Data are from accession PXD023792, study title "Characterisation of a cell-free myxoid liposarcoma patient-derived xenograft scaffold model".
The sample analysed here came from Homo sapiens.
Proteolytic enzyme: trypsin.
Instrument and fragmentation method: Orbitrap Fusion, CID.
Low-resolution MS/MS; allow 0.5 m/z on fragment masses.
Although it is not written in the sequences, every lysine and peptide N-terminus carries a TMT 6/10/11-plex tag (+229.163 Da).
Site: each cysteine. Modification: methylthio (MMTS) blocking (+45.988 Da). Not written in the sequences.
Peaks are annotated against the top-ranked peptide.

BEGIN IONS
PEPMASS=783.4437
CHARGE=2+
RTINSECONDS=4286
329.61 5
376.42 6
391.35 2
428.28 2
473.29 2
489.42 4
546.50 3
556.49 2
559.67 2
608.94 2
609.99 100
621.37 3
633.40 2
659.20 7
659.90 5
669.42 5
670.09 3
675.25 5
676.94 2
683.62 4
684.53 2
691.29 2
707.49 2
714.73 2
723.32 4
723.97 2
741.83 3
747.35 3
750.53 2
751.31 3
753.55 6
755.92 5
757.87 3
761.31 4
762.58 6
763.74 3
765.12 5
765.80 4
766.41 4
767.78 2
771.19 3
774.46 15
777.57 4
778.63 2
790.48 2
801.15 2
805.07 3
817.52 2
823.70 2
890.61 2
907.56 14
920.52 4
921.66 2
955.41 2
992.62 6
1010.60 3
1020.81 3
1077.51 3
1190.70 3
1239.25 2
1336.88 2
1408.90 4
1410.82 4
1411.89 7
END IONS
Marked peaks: y1+ +K = 376.42, y2+ +L = 489.42, y3+ +G = 546.50, y7+ = 1010.60, b2+ +VV = 428.28, b3+ +Q = 556.49, b6+ +CSD = 907.56, b7+ +L = 1020.81, b8+ +G = 1077.51, b9+ +L = 1190.70, b6-NH3+ = 890.61
Top candidate: VVQCSDLGLK (near certain, 99%)
Modifications: only the fixed ones | Chemical formula: C62[13C]8H122N14[15N]2O19S2 | Calculated monoisotopic mass: 1564.8723 Da | Error: +0.4 ppm | Share of listed intensity explained: 13% | Cleavages seen: 6 of 9 | Source protein: Biglycan (BGN, P21810) | Residues: 73-82 | Order not shown by the fragments: V1-V2, C4-D6